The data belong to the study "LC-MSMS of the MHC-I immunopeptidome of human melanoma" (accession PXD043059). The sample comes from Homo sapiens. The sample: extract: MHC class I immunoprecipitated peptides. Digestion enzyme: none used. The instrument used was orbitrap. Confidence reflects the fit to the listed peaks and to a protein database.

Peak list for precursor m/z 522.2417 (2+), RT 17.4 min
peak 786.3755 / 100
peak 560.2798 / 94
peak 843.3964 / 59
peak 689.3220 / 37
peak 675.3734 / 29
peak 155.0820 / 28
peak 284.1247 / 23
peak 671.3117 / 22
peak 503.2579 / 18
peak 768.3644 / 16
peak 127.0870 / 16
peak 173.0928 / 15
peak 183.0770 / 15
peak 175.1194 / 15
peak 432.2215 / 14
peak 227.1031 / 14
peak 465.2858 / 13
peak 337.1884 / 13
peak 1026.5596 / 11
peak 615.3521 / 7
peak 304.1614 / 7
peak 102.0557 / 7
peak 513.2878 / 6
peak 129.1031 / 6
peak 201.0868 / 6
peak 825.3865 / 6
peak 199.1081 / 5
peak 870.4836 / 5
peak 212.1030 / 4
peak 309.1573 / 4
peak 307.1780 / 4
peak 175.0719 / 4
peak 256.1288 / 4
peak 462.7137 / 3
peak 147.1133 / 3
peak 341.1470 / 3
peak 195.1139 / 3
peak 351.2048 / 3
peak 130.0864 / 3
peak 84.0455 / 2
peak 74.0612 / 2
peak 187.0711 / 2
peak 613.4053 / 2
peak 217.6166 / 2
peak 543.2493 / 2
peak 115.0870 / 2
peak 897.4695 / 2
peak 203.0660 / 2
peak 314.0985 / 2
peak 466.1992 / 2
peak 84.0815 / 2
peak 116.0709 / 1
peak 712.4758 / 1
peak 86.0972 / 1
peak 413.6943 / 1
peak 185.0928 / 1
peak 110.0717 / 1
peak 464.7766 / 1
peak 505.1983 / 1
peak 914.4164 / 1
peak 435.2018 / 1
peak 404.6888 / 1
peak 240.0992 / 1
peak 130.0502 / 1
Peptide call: EAGPEGAQER (very strong)
Molecular formula: C41H66N14O18; Calculated monoisotopic mass: 1042.4680 Da; Precursor error: +0.9 ppm; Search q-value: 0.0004; Residues the ladder does not order: E1-A2
Ion assignments: 84.05: imm(E-H2O), 102.06: a1, 127.09: internal GP-CO, 155.08: internal GP, 173.09: a2, 175.12: y1, 183.08: b2-H2O, 187.07: internal EG, 199.11: internal PE-CO, 201.09: b2, 227.10: internal PE, 240.10: b3-H2O, 284.12: internal GPE, 304.16: y2, 341.15: internal GPEG, 432.22: y3, 503.26: y4, 543.25: y5-NH3, 560.28: y5, 671.31: y6-H2O, 689.32: y6, 768.36: y7-H2O, 786.38: y7, 825.39: y8-H2O, 843.40: y8